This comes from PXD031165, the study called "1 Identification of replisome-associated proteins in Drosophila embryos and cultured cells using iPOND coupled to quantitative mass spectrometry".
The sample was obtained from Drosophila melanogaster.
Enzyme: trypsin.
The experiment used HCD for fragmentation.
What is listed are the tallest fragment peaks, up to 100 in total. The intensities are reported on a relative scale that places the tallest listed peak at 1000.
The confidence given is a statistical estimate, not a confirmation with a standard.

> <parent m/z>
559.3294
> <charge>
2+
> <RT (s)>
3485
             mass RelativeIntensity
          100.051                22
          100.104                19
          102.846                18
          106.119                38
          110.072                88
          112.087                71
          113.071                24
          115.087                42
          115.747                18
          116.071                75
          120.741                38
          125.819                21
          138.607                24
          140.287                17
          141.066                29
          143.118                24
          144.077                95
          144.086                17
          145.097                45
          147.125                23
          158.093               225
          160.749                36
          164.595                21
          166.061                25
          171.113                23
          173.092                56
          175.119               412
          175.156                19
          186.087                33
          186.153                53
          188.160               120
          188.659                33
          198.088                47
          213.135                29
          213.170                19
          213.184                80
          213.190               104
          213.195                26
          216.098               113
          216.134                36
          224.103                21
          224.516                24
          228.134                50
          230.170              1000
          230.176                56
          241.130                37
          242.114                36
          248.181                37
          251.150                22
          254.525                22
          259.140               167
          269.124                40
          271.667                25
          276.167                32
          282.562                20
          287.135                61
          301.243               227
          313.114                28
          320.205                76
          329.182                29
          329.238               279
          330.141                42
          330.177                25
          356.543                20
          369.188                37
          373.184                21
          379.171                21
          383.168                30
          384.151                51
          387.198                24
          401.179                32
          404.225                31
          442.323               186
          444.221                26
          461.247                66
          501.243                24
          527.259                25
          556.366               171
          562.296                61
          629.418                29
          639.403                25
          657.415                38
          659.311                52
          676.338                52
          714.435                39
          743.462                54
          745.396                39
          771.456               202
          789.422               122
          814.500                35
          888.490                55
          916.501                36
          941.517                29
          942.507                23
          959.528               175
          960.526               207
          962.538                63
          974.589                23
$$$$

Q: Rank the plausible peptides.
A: [TMT6plex]-VLNTGGATR (firm)

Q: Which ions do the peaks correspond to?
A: immonium R-NH3 at 112.087; y_1-NH3 at 158.093; y_1 at 175.119; int GGA at 186.087; int TGG-H2O at 198.088; int TGG at 216.098; tag ion at 230.170; y_2-NH3 at 259.140; y_2 at 276.167; int TGGA at 287.135; a_1 at 301.243; int LNT at 329.182; b_1 at 329.238; int NTGG at 330.141; y_3-NH3 at 330.177; y_4-NH3 at 387.198; y_4 at 404.225; b_2 at 442.323; y_5-NH3 at 444.221; y_5 at 461.247; b_3 at 556.366; y_6 at 562.296; a_4 at 629.418; b_4-H2O at 639.403; b_4 at 657.415; y_7-NH3 at 659.311; y_7 at 676.338; b_5 at 714.435; a_6 at 743.462; b_6 at 771.456; y_8 at 789.422

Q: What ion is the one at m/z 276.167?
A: The peak at m/z 276.167 is the ion y_2, which here means the last 2 residues (TR), charge 1+.

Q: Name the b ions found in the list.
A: b1, b2, b3, b4, b5 and b6.